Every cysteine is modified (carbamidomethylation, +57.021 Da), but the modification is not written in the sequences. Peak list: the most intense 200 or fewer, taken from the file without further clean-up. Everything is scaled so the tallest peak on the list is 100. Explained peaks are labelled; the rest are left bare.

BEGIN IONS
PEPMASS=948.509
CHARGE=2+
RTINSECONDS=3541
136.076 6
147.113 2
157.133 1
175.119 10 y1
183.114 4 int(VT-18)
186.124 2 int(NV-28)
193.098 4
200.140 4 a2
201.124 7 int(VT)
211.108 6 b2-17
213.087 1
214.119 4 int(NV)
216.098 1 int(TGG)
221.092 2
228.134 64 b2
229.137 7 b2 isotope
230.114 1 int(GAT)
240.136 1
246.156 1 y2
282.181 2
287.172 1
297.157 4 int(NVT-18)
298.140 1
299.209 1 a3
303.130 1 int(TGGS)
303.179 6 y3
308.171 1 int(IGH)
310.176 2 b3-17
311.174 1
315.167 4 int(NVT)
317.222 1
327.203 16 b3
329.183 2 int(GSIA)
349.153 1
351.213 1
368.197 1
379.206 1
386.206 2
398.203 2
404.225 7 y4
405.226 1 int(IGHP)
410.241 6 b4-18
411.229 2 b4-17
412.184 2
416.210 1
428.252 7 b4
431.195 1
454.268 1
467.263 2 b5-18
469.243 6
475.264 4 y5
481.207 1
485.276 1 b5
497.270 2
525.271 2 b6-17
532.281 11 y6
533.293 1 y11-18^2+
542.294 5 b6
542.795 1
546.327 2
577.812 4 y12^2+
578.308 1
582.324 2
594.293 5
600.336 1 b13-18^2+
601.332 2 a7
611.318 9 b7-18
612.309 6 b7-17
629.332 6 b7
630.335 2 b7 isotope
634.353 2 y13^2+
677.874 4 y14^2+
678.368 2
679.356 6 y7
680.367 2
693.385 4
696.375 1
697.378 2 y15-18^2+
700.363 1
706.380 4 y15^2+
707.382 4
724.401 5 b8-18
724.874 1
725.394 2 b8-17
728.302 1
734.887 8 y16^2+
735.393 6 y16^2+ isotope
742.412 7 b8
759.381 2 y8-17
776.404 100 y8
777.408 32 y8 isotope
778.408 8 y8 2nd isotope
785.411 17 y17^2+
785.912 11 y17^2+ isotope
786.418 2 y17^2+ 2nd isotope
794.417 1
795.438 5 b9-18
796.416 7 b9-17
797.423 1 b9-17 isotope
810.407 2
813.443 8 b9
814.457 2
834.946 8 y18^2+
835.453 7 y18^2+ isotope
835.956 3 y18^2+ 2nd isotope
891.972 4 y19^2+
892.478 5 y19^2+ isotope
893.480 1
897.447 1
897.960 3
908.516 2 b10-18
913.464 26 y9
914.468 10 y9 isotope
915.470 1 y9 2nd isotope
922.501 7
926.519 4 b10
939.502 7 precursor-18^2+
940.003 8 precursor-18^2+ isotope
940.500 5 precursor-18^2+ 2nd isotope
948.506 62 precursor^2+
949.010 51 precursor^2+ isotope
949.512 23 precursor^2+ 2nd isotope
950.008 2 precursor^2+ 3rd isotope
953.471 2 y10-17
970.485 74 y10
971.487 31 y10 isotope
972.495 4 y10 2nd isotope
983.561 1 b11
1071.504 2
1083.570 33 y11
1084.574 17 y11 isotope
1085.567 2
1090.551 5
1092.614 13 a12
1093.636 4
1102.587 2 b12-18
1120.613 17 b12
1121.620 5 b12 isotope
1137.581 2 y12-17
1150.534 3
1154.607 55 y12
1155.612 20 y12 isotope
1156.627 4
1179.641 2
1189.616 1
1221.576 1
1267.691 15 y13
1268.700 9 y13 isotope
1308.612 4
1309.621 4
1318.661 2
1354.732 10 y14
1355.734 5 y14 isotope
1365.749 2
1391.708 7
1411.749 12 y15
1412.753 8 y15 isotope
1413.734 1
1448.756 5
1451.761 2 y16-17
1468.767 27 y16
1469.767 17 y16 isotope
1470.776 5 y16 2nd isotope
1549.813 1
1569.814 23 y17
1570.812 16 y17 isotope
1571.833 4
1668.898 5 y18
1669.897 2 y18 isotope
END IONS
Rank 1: LNVTGGSIAIGHPFGATGAR [almost certain]
Modifications: none
Formula: C83H134N26O25
Order not fixed by the main ion series: none

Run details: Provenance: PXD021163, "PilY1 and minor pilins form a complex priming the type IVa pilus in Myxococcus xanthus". Derived from Myxococcus xanthus DK 1622. Sample conditions: strain: DK1622 derivative. Digest: trypsin. Data acquired on Q Exactive.